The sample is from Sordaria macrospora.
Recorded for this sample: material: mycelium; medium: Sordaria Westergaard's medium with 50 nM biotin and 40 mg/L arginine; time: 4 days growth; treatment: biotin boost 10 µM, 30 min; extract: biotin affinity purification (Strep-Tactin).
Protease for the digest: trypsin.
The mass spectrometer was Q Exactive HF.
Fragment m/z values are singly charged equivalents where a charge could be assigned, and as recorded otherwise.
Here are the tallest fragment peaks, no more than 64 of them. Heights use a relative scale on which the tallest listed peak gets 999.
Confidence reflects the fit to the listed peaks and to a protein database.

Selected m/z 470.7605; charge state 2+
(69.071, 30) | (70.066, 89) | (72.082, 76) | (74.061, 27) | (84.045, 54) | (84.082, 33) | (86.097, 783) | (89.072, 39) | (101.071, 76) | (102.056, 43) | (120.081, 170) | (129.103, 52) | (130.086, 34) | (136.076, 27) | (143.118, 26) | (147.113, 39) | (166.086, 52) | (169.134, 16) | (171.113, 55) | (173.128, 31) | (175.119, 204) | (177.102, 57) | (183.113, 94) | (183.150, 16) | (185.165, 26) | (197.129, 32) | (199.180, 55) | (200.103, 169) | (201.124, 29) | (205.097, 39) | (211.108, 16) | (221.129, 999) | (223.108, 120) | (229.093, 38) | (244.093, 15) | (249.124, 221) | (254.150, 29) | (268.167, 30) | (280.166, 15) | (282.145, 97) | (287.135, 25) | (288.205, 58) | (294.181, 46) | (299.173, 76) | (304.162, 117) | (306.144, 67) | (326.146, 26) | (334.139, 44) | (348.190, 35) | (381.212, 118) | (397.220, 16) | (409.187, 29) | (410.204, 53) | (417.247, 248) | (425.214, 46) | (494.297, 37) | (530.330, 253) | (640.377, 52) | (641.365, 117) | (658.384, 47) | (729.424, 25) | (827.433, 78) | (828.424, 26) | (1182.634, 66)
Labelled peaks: 147.113 = y1 | 294.181 = y2 | 381.212 = y3 | 494.297 = y4 | 641.365 = y5 | 827.433 = y7 | 171.113 = b2 | 129.103 = y1-H2O | 130.086 = y1-NH3 | 282.145 = b3-H2O | 143.118 = a2 | 334.139 = GEF internal | 348.190 = FIS internal | 84.045 = immonium E-H2O | 84.082 = immonium K-NH3 | 86.097 = immonium L/I | 102.056 = immonium E | 120.081 = immonium F
Best hit: IGEFISFK (95%)
Modifications: none
Formula: C46H69N9O12
Monoisotopic mass: 939.5066 Da
Precursor error: -0.1 ppm
Explained intensity: 32%
Bond coverage: 7 of 7
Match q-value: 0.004
Organism: Sordaria macrospora
Precursor neutral mass: 939.506 Da
Cleavage: one end was not made by the enzyme